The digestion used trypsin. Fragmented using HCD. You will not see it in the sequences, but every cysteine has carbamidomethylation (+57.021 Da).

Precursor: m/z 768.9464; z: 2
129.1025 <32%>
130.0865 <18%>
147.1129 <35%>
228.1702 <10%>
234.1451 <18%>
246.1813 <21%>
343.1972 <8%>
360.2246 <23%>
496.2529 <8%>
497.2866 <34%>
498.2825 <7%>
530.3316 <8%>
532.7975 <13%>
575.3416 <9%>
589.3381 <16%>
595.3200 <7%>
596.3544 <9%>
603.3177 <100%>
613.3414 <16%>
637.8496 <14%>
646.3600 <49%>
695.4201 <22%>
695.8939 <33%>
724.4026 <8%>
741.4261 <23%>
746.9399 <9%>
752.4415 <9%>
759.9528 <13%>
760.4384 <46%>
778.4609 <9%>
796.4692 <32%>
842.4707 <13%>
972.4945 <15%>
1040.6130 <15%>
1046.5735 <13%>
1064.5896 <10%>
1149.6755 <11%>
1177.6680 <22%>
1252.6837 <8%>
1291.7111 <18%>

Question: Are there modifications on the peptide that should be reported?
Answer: The answer is no.

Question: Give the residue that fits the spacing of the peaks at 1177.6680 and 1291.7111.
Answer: The spacing of 114.0431 matches asparagine (N), whose residue mass is 114.0429.

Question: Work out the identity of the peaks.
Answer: 129.1025 (y1-H2O), 130.0865 (y1-NH3), 147.1129 (y1), 228.1702 (y2-H2O), 246.1813 (y2), 343.1972 (y3-NH3), 360.2246 (y3), 496.2529 (int(PNGLN)), 497.2866 (b4), 530.3316 (y5), 532.7975 (b10²⁺), 589.3381 (b11²⁺), 595.3200 (int(PNGLNV)), 596.3544 (b5), 637.8496 (b12-NH3²⁺), 646.3600 (b12²⁺), 695.4201 (b6), 695.8939 (b13²⁺), 724.4026 (y7-NH3), 741.4261 (y7), 760.4384 (p-NH3²⁺), 778.4609 (b7-H2O), 796.4692 (b7), 842.4707 (y8), 1040.6130 (y10), 1046.5735 (b10-H2O), 1064.5896 (b10), 1149.6755 (a11), 1177.6680 (b11), 1252.6837 (y12), 1291.7111 (b12)

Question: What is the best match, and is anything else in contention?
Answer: RKPDVVTPNGLNVK - confident

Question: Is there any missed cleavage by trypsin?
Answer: 1 altogether: after R1.

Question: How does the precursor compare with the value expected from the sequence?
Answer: The calculated m/z is 768.9465, so the error is -0.1 ppm.